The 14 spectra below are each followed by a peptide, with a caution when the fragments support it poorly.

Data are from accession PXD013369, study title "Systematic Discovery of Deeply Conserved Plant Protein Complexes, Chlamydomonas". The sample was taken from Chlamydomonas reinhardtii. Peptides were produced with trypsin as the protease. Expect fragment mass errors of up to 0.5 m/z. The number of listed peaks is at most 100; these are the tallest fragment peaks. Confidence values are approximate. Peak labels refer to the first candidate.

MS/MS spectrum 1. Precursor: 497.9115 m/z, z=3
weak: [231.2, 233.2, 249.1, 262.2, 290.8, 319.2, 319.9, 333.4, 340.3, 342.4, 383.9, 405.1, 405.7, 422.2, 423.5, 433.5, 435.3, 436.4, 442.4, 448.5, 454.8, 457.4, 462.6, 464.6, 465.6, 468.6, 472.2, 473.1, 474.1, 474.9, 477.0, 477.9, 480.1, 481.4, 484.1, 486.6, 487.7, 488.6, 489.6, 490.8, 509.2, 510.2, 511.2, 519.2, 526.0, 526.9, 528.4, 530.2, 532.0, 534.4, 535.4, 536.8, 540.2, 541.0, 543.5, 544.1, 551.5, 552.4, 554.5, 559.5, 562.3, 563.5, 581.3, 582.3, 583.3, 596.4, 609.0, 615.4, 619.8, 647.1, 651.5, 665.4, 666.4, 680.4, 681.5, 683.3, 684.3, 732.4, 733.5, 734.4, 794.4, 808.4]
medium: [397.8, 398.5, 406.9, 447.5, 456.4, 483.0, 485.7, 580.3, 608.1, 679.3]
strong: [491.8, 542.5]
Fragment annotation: 422.2 -> y(3), 509.2 -> y(4), 580.3 -> y(5), 679.3 -> y(6), 551.5 -> y(9) 2+, 608.1 -> y(10) 2+, 683.3 -> b(5), 406.9 -> b(6) 2+, 456.4 -> b(7) 2+, 535.4 -> b(9) 2+, 542.5 -> y(9)-H2O 2+, 665.4 -> b(5)-H2O, 397.8 -> b(6)-H2O 2+, 447.5 -> b(7)-H2O 2+, 483.0 -> b(8)-H2O 2+, 510.2 -> y(4) iso1, 581.3 -> y(5) iso1, 666.4 -> b(5)-H2O iso1, 680.4 -> y(6) iso1, 684.3 -> b(5) iso1
Matches:
* EFIRHEVASC[Carbamidomethyl]SR as its M+1 isotope, 0.99
Backbone bonds with an ion: 7 of 11
Protein: Uncharacterized protein (CHLRE_07g346950v5, A0A2K3DL28)
Protein's organism: Chlamydomonas reinhardtii

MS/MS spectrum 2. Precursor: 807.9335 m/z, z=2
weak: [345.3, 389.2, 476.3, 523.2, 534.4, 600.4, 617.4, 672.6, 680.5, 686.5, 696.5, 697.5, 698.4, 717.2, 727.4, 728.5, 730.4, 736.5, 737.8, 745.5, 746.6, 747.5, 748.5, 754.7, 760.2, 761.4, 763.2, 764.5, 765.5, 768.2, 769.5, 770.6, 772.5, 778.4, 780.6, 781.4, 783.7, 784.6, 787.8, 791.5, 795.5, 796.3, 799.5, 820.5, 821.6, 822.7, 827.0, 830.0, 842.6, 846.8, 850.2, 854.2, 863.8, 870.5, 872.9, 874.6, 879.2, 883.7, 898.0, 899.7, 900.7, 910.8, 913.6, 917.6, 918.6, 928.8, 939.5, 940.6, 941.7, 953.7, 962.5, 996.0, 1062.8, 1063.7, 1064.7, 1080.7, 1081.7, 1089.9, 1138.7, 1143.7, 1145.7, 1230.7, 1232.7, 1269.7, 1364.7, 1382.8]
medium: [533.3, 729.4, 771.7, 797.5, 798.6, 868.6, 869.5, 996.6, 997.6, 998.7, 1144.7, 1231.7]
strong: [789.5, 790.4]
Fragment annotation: 345.3 -> y(3), 476.3 -> y(4), 533.3 -> y(5), 696.5 -> y(6), 797.5 -> y(7), 868.6 -> y(8), 939.5 -> y(9), 996.6 -> y(10), 1143.7 -> y(11), 1230.7 -> y(12), 617.4 -> b(6), 745.5 -> b(8), 917.6 -> b(10), 1080.7 -> b(11), 727.4 -> b(8)-H2O
Matches:
* GVLLSFGAATYGMLGR as its M+2 isotope, 0.99
Backbone bonds with an ion: 10 of 15
Protein: RCC1-like domain-containing protein (CHLRE_12g498450v5, A8JGJ7)
Protein's organism: Chlamydomonas reinhardtii

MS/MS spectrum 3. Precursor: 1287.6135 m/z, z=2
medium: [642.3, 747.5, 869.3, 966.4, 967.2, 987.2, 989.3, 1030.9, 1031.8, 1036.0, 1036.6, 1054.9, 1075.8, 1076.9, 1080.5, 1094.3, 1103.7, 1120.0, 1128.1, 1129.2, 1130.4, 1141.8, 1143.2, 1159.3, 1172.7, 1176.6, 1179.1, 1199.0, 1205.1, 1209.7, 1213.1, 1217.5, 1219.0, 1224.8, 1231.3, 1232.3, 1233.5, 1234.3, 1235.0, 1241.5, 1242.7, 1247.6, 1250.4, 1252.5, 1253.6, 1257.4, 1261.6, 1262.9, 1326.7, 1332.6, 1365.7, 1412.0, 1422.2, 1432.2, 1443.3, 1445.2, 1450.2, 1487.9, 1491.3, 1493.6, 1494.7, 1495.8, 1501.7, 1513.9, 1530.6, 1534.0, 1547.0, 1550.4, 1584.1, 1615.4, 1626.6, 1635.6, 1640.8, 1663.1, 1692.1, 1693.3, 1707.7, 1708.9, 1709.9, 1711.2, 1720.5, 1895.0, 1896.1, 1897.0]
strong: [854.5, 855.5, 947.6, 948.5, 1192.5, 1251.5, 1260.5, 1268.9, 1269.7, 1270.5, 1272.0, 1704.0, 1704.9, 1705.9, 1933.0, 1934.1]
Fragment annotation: 947.6 -> y(8), 1075.8 -> y(9), 1176.6 -> y(10), 1493.6 -> y(13), 1704.0 -> y(15), 1213.1 -> y(21) 2+, 869.3 -> b(7), 966.4 -> b(8), 747.5 -> y(6) or y(13) 2+, 1494.7 -> y(13) iso1
Matches:
* FSYNEPMPIESTTQSLC[Carbamidomethyl]DLALR as its M+2 isotope, 0.30
* FSYN[Deamidated]EPMPIESTTQSLC[Carbamidomethyl]DLALR as its M+1 isotope, 0.25
* FSYNEPMPIESTTQ[Deamidated]SLC[Carbamidomethyl]DLALR as its M+1 isotope, 0.05

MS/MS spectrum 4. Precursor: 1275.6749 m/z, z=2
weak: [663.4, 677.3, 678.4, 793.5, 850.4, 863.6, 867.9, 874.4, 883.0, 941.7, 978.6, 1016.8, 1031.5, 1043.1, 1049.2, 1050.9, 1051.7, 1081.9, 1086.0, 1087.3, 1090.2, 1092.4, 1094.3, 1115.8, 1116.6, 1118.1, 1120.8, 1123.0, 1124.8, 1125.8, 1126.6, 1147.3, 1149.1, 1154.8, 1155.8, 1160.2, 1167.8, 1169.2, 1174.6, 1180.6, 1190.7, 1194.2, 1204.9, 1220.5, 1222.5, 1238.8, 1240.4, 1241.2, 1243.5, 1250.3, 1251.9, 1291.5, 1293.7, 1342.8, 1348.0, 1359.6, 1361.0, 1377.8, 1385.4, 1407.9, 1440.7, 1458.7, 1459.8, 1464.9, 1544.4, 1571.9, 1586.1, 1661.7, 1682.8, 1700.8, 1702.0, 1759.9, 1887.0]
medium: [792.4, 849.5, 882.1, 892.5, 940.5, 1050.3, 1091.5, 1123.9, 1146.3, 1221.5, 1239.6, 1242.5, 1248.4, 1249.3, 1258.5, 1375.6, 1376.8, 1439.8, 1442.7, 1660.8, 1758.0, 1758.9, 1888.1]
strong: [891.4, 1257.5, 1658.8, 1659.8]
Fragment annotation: 677.3 -> y(5), 849.5 -> y(7), 978.6 -> y(8), 1091.5 -> y(9), 1190.7 -> y(10), 1375.6 -> y(12), 1658.8 -> y(15), 1758.0 -> y(16), 1887.0 -> y(17), 1239.6 -> y(23) 2+, 663.4 -> b(7), 891.4 -> b(9), 1174.6 -> b(12), 1359.6 -> b(14), 1458.7 -> b(15), 1571.9 -> b(16), 1700.8 -> b(17), 874.4 -> b(9)-NH3, 1682.8 -> b(17)-H2O, 792.4 -> y(6) or b(8), 850.4 -> y(7) iso1, 892.5 -> b(9) iso1, 1092.4 -> y(9) iso1, 1459.8 -> b(15) iso1, 1659.8 -> y(15) iso1, 1702.0 -> b(17) iso1, 1758.9 -> y(16) iso1, 1888.1 -> y(17) iso1
Matches:
* AAAHALQEVPSVNAVIEGDEIIFR as its M+1 isotope, 0.90
Backbone bonds with an ion: 10 of 23
Protein: dihydrolipoyllysine-residue succinyltransferase (CHLRE_07g343700v5, A8ITS8)
Protein's organism: Chlamydomonas reinhardtii

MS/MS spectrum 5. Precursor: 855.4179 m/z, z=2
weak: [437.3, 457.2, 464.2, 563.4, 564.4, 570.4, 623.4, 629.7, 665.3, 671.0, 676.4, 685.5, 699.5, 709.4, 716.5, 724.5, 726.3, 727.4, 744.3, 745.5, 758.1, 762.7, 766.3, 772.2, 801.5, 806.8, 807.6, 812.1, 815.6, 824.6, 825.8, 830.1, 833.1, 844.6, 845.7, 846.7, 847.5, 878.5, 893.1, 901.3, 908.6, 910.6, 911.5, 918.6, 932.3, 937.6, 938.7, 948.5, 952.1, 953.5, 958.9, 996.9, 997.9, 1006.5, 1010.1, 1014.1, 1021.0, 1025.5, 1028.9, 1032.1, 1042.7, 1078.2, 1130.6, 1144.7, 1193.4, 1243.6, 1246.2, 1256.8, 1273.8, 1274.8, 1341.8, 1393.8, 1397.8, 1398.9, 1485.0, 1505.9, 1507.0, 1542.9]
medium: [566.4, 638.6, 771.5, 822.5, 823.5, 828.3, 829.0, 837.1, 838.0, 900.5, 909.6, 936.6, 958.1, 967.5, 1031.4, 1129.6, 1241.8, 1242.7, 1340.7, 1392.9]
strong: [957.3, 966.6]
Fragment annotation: 437.3 -> y(3), 566.4 -> y(4), 665.3 -> y(5), 909.6 -> y(7), 966.6 -> y(8), 1129.6 -> y(9), 1340.7 -> y(11), 1397.8 -> y(12), 699.5 -> y(12) 2+, 771.5 -> y(14) 2+, 744.3 -> b(8), 801.5 -> b(9), 1144.7 -> b(12), 1273.8 -> b(13), 948.5 -> y(8)-H2O, 563.4 -> b(7)-H2O, 726.3 -> b(8)-H2O, 846.7 -> parent-H2O 2+, 910.6 -> y(7) iso1, 967.5 -> y(8) iso1, 1130.6 -> y(9) iso1, 1274.8 -> b(13) iso1, 1341.8 -> y(11) iso1, 1398.9 -> y(12) iso1
Matches:
* PAGSGPNYGPFVEYVR, 0.99
Backbone bonds with an ion: 9 of 15
Protein: Uncharacterized protein (CHLRE_02g077850v5, A0A2K3E0A7)
Protein's organism: Chlamydomonas reinhardtii

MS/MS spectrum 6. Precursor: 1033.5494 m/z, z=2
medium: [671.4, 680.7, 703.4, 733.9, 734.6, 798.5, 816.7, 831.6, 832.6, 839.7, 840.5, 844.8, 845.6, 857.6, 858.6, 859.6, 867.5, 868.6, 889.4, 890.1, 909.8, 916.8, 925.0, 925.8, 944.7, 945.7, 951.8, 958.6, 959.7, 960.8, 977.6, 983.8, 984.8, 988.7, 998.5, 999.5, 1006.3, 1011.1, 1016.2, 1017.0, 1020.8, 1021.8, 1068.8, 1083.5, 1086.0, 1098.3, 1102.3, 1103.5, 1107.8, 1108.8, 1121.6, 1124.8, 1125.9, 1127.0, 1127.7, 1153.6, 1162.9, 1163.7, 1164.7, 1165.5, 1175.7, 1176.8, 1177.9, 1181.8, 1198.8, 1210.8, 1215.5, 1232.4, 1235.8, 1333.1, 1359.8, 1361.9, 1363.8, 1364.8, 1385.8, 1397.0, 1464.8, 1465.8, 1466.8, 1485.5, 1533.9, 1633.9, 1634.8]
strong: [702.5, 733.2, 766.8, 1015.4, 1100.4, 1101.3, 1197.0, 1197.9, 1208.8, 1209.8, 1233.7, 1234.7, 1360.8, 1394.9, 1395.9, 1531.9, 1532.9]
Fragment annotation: 702.5 -> y(6), 831.6 -> y(7), 944.7 -> y(8), 1107.8 -> y(9), 1208.8 -> y(10), 1394.9 -> y(11), 1531.9 -> y(12), 766.8 -> y(12) 2+, 859.6 -> y(14) 2+, 671.4 -> b(6), 857.6 -> b(7), 958.6 -> b(8), 1121.6 -> b(9), 1234.7 -> b(10), 1363.8 -> b(11), 703.4 -> y(6) iso1, 832.6 -> y(7) iso1, 858.6 -> b(7) iso1, 1209.8 -> y(10) iso1, 1235.8 -> b(10) iso1, 1364.8 -> b(11) iso1, 1532.9 -> y(12) iso1
Matches:
* AYISVHWTYLEPFLVAR as its M+1 isotope, 0.99
Backbone bonds with an ion: 8 of 16
Protein: Uncharacterized protein (CHLRE_12g546600v5, A8IYA1)
Protein's organism: Chlamydomonas reinhardtii

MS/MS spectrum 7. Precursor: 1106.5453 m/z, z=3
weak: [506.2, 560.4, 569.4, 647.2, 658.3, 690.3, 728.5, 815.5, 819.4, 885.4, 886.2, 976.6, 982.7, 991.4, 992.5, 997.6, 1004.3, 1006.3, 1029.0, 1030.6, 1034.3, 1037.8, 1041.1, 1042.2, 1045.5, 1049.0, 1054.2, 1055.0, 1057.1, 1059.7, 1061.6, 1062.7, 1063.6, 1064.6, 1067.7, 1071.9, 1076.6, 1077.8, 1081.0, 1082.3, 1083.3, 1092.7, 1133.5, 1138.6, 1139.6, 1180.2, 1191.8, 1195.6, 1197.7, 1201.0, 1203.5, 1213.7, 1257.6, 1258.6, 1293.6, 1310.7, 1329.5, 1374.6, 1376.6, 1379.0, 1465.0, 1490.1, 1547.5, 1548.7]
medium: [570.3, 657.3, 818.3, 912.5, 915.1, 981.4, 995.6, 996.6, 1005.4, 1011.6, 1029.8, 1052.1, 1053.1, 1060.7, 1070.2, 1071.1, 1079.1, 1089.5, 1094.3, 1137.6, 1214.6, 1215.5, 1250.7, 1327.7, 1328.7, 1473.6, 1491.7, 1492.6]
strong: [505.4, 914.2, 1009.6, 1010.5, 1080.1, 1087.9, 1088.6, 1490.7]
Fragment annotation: 570.3 -> y(5), 657.3 -> y(6), 728.5 -> y(7), 815.5 -> y(8), 912.5 -> y(9), 1009.6 -> y(10), 505.4 -> y(10) 2+, 1137.6 -> y(11), 885.4 -> y(17) 2+, 914.2 -> y(18) 2+, 995.6 -> y(19) 2+, 1052.1 -> y(20) 2+, 1133.5 -> y(21) 2+, 1214.6 -> b(10), 1327.7 -> b(11), 1490.7 -> b(12), 1041.1 -> b(18) 2+, 1473.6 -> b(12)-NH3, 658.3 -> y(6) iso1, 1010.5 -> y(10) iso1, 1138.6 -> y(11) iso1, 1328.7 -> b(11) iso1, 1491.7 -> b(12) iso1
Matches:
* VLFALDDYNYLYGPTDYGVQPPSASPLQGR as its M+1 isotope, 0.90
Backbone bonds with an ion: 13 of 29
Protein: Small ribosomal subunit protein mS29 (CHLRE_03g176700v5, A0A2K3DXG4)
Protein's organism: Chlamydomonas reinhardtii

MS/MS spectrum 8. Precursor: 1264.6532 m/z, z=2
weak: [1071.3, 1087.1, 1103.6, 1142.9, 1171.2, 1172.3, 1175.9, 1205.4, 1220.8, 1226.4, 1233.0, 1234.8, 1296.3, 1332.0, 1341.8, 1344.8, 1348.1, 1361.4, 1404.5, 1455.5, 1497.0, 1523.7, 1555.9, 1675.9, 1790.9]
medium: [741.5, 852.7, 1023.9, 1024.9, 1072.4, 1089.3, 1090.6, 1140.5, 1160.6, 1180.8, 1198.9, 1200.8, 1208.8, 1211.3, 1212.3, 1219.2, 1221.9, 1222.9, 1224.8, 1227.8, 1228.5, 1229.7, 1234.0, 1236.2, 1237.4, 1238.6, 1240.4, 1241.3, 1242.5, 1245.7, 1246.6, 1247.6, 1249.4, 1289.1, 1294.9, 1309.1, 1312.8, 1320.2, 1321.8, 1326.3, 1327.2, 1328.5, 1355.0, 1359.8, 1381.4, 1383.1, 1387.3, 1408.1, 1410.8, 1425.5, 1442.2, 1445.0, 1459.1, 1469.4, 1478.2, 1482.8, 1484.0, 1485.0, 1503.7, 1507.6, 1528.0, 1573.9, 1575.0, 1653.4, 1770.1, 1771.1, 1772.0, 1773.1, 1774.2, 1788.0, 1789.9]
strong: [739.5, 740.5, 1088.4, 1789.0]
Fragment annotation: 739.5 -> y(6), 852.7 -> y(7), 1328.5 -> b(13), 1788.0 -> b(17), 740.5 -> y(6) iso1
Matches:
* GGINVLEASMDQLNMTLPPWAIR as its M+2 isotope, 0.30

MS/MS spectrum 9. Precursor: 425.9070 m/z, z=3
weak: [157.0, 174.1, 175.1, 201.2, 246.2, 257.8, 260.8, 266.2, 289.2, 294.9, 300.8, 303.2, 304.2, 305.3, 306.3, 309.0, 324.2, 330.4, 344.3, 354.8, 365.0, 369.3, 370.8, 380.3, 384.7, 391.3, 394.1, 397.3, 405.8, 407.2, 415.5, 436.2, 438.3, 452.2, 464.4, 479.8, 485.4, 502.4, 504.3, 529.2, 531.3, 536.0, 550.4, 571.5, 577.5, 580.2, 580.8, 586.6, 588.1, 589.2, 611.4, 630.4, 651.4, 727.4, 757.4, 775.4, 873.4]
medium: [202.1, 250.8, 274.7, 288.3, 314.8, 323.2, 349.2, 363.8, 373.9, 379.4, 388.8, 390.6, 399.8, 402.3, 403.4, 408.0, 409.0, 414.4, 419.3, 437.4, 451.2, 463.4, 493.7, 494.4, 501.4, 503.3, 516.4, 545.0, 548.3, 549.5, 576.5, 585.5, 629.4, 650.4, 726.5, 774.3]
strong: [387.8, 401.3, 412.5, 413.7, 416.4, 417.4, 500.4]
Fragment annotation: 175.1 -> y(1), 288.3 -> y(2), 401.3 -> y(3), 500.4 -> y(4), 250.8 -> y(4) 2+, 629.4 -> y(5), 726.5 -> y(6), 412.5 -> y(7) 2+, 545.0 -> y(9) 2+, 451.2 -> b(4), 548.3 -> b(5), 274.7 -> b(5) 2+, 774.3 -> b(7), 387.8 -> b(7) 2+, 873.4 -> b(8), 437.4 -> b(8) 2+, 493.7 -> b(9) 2+, 611.4 -> y(5)-H2O, 323.2 -> b(3) or b(6) 2+, 363.8 -> y(6) 2+ or y(9) 3+, 419.3 -> parent-H2O 3+, 402.3 -> y(3) iso1, 452.2 -> b(4) iso1, 501.4 -> y(4) iso1, 630.4 -> y(5) iso1, 727.4 -> y(6) iso1, 775.4 -> b(7) iso1
Matches:
* NAHQPPEVLLR as its M+2 isotope, 0.99
Backbone bonds with an ion: 8 of 10
Protein: PRP1 splicing factor N-terminal domain-containing protein (CHLRE_14g633650v5, A0A2K3CYX5)
Protein's organism: Chlamydomonas reinhardtii

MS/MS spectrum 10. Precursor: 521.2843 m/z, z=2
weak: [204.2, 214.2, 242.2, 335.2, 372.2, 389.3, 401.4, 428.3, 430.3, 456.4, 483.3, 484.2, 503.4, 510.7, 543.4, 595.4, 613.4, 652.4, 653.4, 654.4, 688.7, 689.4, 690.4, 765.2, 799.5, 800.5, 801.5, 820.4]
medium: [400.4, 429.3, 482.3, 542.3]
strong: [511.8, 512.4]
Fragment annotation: 204.2 -> y(2), 335.2 -> y(3), 482.3 -> y(4), 652.4 -> y(6), 799.5 -> y(7), 400.4 -> y(7) 2+, 242.2 -> b(2), 372.2 -> b(3)-NH3, 428.3 -> b(4)-H2O, 429.3 -> b(4)-NH3, 542.3 -> b(5)-NH3, 689.4 -> b(6)-NH3, 511.8 -> parent-H2O 2+, 430.3 -> b(4)-NH3 iso1, 483.3 -> y(4) iso1, 653.4 -> y(6) iso1, 690.4 -> b(6)-NH3 iso1
Matches:
* QLFGLFMGK as its M+1 isotope, 0.99
Backbone bonds with an ion: 5 of 8
Protein: Beta-catenin-like protein 1 N-terminal domain-containing protein (CHLRE_02g093300v5, A0A2K3E1E8)
Protein's organism: Chlamydomonas reinhardtii

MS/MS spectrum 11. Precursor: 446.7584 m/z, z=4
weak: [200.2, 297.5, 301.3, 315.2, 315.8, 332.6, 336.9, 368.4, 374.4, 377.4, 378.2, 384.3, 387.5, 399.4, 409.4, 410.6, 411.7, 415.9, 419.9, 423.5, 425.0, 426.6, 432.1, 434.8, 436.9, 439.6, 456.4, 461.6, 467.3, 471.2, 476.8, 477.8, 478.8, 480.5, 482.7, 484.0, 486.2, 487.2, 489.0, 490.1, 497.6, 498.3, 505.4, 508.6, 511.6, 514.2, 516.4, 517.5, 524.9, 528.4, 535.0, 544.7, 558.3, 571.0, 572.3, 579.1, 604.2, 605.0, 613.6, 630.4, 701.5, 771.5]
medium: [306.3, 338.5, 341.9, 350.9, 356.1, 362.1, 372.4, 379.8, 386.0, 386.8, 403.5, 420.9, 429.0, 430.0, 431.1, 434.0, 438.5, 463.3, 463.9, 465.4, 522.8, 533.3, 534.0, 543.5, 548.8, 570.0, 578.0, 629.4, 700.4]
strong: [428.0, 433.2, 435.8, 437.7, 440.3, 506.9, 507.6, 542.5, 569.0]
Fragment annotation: 315.2 -> y(3), 428.0 -> y(8) 2+, 463.3 -> y(9) 2+, 506.9 -> y(10) 2+, 338.5 -> y(10) 3+, 542.5 -> y(11) 2+, 362.1 -> y(11) 3+, 578.0 -> y(12) 2+, 384.3 -> b(4), 471.2 -> b(5), 558.3 -> b(6), 629.4 -> b(7), 350.9 -> b(8) 2+, 771.5 -> b(9), 430.0 -> b(10) 2+, 465.4 -> b(11) 2+, 420.9 -> b(10)-H2O 2+, 386.0 -> b(9) 2+ or y(12) 3+, 700.4 -> b(8) or y(15) 2+, 630.4 -> b(7) iso1
Matches:
* AKLASSAAASAVKPNTPAK as its M+1 isotope, 0.99
Backbone bonds with an ion: 9 of 18
Protein: NTF2 domain-containing protein (CHLRE_02g092400v5, A0A2K3E1D1)
Protein's organism: Chlamydomonas reinhardtii

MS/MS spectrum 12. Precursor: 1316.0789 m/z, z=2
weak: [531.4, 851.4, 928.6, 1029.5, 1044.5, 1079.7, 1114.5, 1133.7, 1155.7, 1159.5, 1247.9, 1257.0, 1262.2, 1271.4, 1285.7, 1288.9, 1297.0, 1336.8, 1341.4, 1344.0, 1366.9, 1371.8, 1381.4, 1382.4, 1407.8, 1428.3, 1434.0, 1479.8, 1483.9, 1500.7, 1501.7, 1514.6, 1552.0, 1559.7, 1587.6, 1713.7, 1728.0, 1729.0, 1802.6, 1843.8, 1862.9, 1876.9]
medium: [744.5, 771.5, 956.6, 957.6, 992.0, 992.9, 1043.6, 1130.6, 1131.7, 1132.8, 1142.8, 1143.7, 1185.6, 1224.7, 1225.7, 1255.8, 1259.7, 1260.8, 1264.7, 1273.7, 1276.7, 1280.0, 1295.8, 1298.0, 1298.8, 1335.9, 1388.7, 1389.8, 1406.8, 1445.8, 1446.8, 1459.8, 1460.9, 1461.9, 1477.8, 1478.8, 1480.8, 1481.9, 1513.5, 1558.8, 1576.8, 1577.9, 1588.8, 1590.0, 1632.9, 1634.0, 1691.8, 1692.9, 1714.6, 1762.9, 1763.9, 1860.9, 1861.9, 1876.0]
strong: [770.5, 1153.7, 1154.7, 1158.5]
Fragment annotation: 531.4 -> y(5), 770.5 -> y(8), 956.6 -> y(10), 1043.6 -> y(11), 1130.6 -> y(12), 1259.7 -> y(13), 1388.7 -> y(14), 1445.8 -> y(15), 1576.8 -> y(16), 1691.8 -> y(17), 1762.9 -> y(18), 1876.0 -> y(19), 1185.6 -> b(11), 1500.7 -> b(14), 1860.9 -> b(18), 1558.8 -> y(16)-H2O, 851.4 -> b(8)-NH3, 1713.7 -> b(17)-H2O, 1843.8 -> b(18)-NH3, 1371.8 -> b(13) or y(14)-NH3, 771.5 -> y(8) iso1, 957.6 -> y(10) iso1, 1044.5 -> y(11) iso1, 1131.7 -> y(12) iso1, 1260.8 -> y(13) iso1, 1389.8 -> y(14) iso1, 1446.8 -> y(15) iso1, 1501.7 -> b(14) iso1, 1577.9 -> y(16) iso1, 1692.9 -> y(17) iso1, 1763.9 -> y(18) iso1, 1861.9 -> b(18) iso1, 1876.9 -> y(19) iso1
Matches:
* GANFAMYLADMGEESSGEPAAAGVER as its M+1 isotope, 0.90
Backbone bonds with an ion: 12 of 25
Protein: Cupin type-2 domain-containing protein (CHLRE_06g290000v5, A0A2K3DQ72)
Protein's organism: Chlamydomonas reinhardtii

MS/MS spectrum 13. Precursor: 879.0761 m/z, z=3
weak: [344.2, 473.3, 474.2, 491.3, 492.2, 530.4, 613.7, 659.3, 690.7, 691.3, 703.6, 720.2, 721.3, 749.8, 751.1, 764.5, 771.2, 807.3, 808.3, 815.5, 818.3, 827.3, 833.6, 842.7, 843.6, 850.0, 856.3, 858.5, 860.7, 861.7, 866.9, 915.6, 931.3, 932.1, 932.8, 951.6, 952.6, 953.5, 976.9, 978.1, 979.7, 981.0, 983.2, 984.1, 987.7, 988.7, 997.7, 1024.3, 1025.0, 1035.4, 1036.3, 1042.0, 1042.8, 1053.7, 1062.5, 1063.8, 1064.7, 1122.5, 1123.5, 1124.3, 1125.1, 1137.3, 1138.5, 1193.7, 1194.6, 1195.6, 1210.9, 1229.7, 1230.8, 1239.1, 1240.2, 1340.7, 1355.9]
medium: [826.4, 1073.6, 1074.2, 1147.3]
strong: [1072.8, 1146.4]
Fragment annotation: 951.6 -> y(7), 751.1 -> y(11) 2+, 931.3 -> y(15) 2+, 1024.3 -> y(16) 2+, 1072.8 -> y(17) 2+, 1146.4 -> y(18) 2+, 826.4 -> y(20) 3+, 344.2 -> b(4), 491.3 -> b(5), 861.7 -> b(8), 842.7 -> b(15) 2+, 1230.8 -> b(21) 2+, 473.3 -> b(5)-H2O, 474.2 -> b(5)-H2O iso1, 492.2 -> b(5) iso1, 952.6 -> y(7) iso1
Matches:
* SAGKFPWSGTDRDYDYEELLER as its M+1 isotope, 0.99
Backbone bonds with an ion: 9 of 21
Protein: Eukaryotic translation initiation factor 2 subunit beta (CHLRE_12g531550v5, A0A2K3D4U8)
Protein's organism: Chlamydomonas reinhardtii

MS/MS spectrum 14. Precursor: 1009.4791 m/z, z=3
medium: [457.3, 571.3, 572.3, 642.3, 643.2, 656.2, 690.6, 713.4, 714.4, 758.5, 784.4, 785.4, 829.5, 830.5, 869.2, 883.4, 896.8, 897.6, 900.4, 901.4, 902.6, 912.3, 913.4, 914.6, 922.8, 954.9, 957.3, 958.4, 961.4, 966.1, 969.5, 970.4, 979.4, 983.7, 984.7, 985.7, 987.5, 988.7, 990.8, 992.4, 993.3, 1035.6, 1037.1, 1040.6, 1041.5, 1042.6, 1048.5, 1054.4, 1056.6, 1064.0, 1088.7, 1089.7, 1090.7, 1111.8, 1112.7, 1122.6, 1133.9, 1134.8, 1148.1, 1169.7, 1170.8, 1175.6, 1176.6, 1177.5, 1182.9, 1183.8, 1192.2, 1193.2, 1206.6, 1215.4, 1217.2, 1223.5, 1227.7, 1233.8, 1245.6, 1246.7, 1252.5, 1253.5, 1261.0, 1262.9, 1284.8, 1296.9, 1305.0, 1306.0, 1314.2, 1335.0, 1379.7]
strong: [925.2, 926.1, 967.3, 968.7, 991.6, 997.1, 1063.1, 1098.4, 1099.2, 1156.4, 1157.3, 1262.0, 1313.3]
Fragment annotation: 457.3 -> y(5), 1112.7 -> y(13), 784.4 -> y(17) 2+, 925.2 -> y(20) 2+, 1063.1 -> y(23) 2+, 1098.4 -> y(24) 2+, 1169.7 -> y(26) 2+, 1262.0 -> y(28) 2+, 758.5 -> b(8), 829.5 -> b(9), 900.4 -> b(10), 987.5 -> b(11), 1175.6 -> b(13), 957.3 -> b(20) 2+, 1056.6 -> b(23) 2+, 1156.4 -> b(25) 2+, 1284.8 -> b(28) 2+, 1313.3 -> b(29) 2+, 883.4 -> b(10)-NH3, 983.7 -> b(21)-H2O 2+, 830.5 -> b(9) iso1
Matches:
* ASEQSPSAAASTSGPQQQQAAGAQAAAN[Deamidated]GPAGR as its M+2 isotope, 0.55
* ASEQSPSAAASTSGPQQQQAAGAQ[Deamidated]AAANGPAGR as its M+2 isotope, 0.25